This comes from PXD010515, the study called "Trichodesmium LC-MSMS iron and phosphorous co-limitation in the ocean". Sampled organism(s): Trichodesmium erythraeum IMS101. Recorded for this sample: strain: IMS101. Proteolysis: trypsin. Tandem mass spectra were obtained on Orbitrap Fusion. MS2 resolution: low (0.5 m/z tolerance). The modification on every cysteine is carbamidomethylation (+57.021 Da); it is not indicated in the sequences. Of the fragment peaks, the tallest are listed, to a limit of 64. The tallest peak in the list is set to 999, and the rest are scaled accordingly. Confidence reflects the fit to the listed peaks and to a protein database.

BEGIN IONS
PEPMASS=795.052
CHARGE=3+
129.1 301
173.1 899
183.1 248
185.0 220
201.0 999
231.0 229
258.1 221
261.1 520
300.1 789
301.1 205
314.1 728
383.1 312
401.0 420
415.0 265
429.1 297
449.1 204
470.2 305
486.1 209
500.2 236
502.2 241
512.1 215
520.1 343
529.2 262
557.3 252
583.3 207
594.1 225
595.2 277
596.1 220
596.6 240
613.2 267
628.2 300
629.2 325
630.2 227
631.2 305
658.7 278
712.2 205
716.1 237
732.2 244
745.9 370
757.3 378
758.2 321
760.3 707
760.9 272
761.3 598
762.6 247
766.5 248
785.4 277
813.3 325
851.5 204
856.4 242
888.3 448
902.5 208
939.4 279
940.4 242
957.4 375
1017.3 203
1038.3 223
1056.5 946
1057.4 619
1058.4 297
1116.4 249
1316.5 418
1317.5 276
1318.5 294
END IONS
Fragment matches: y(4) at 449.1, b(2) +SL at 201.0, b(3) +V at 300.1, b(4) +E at 429.1, b(5) +K at 557.3, b(9) at 957.4, b(10) +V at 1056.5, b(11)²⁺ +M at 594.1, b(12) +E at 1316.5, b(12)²⁺ at 658.7, b(2)-H2O at 183.1, b(9)-H2O at 939.4, a(2) at 173.1, a(5) or b(10)²⁺ at 529.2, b(10)+i at 1057.4, b(12)+i at 1317.5
Putative peptide: SLVEKPESSVMEVTSETTETVT 90%
Modified residues: none; Theoretical neutral mass: 2382.1360 Da; Intensity explained: 34%; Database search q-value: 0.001; From protein: Large ribosomal subunit protein bL21 (rplU, Q10ZG6); Residues: 115-136; Protein's organism: Trichodesmium erythraeum; Residues whose order the peaks leave open: S1-L2, P6-S9, V13-T18, E19-T22